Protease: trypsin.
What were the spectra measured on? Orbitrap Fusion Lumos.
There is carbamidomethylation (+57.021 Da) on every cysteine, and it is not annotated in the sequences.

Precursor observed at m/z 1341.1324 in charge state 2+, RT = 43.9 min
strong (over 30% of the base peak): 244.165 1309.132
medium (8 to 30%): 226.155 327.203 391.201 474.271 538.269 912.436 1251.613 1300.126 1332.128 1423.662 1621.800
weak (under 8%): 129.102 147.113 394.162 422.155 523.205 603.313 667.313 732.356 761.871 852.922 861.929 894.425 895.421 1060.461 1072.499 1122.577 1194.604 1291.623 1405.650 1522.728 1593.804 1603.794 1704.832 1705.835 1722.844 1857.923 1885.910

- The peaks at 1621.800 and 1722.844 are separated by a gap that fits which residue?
  Between the peaks lies a gap of 101.044, matching threonine (T), for which the residue mass is 101.048.

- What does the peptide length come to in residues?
  The peptide is 23 residues long.

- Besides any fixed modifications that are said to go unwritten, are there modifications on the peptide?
  Yes, the following: oxidation on M21.

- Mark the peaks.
  y1 +K (147.11) | y2 +P (244.17) | y3 +M(+15.99) (391.20) | y4 +F (538.27) | y5 +E (667.31) | y8 +TYE (1060.46) | b8 (912.44) | b10 +PI (1122.58) | b11 +E (1251.61) | b13 +GD (1423.66) | b14 +V (1522.73) | b14^2+ (761.87) | b15 +V (1621.80) | b16 +T (1722.84) | b16^2+ (861.93) | b17 +Y (1885.91) | b19^2+ +EE (1072.50) | y1-H2O (129.10) | y2-H2O (226.16) | y3-CH4SO (327.20) | y4-CH4SO (474.27) | y5-CH4SO (603.31) | y6-CH4SO (732.36) | y7-CH4SO (895.42) | y10-CH4SO (1194.60) | b8-H2O (894.43) | b13-H2O (1405.65) | b15-H2O (1603.79) | b16-H2O (1704.83) | b16-NH3 (1705.84) | b16-H2O^2+ (852.92) | a15 (1593.80) | a17 (1857.92) | precursor-CH4SO^2+ (1309.13) | precursor-H2O^2+ (1332.13) | int TYE (394.16) | int YEE (422.16) | int TYEE (523.21)

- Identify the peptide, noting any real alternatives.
  EQCGPALRPIEGDVVTYEEFM(+15.99)PK, 0.99

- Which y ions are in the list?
  y1, y2, y3, y4, y5 and y8.

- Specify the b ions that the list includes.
  b8, b10, b11, b13, b14, b15, b16, b17 and b19.

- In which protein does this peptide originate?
  Formate acetyltransferase (pflB, A0A2G8I7X0), residues 448 to 470; number of other genes with the same peptide: 2.

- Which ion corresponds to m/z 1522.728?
  Ion b14 is the peak at m/z 1522.728: the first 14 residues (EQCGPALRPIEGDV), charge 1+.